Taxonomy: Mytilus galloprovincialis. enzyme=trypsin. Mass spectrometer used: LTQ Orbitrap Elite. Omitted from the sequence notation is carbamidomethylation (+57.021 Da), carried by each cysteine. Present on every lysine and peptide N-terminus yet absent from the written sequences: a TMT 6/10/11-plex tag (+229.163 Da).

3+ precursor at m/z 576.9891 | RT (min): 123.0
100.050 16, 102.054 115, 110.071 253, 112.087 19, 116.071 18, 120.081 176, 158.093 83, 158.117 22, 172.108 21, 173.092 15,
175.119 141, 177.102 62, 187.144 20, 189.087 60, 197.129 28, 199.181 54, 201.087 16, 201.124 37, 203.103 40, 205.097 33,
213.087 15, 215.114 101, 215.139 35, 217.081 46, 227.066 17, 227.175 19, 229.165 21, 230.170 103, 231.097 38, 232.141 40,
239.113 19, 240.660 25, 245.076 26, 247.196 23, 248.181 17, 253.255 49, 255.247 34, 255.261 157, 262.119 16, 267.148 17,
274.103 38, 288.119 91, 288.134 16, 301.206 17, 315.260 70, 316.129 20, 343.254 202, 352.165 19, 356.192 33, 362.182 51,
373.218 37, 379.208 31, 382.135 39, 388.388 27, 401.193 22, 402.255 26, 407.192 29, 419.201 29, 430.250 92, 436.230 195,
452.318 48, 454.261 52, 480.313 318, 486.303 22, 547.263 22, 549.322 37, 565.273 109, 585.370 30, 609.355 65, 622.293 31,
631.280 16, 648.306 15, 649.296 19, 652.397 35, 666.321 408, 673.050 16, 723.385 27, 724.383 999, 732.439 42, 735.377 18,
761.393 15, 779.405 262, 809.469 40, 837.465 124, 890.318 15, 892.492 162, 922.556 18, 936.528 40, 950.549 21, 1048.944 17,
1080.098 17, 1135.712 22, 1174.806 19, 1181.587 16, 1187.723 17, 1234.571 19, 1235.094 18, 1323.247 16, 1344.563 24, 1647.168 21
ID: LHEDILITEGFGR
Probability correct: 99%
PTMs: only the fixed ones
Molecular formula: C75[13C]4H126N19[15N]O23
Monoisotopic mass: 1727.9409 Da
Error: +2.6 ppm
Cleavages seen: 12 of 12
Protein match: Retinol-binding protein 4 (MGAL_10B023796, A0A8B6BQI5)
Residues: 624-636
Species: Mytilus galloprovincialis
Precursor neutral mass: 1727.945 Da
Peak annotations:
102.054: E immonium
110.071: H immonium
112.087: R-NH3 immonium
120.081: F immonium
158.093: y1-NH3
175.119: y1
177.102: int(GF-CO)
187.144: int(IT-CO)
197.129: int(IT-H2O)
199.181: int(IL-CO)
203.103: int(TE-CO)
205.097: int(GF)
213.087: int(TE-H2O)
215.114: y2-NH3
215.139: int(IT)
217.081: int(ED-CO)
227.066: int(ED-H2O)
227.175: int(IL)
230.170: whole tag
231.097: int(TE)
232.141: y2
240.660: b2^2
245.076: int(ED)
262.119: int(GFG)
288.119: int(TEG)
315.260: a1
343.254: b1
362.182: y3-NH3
379.208: y3
382.135: int(HED)
419.201: y4-NH3
436.230: y4
452.318: a2
480.313: b2
547.263: y5-H2O
565.273: y5
609.355: b3
648.306: y6-H2O
649.296: y6-NH3
666.321: y6
724.383: b4
761.393: y7-H2O
779.405: y7
809.469: a5
837.465: b5
892.492: y8
922.556: a6
950.549: b6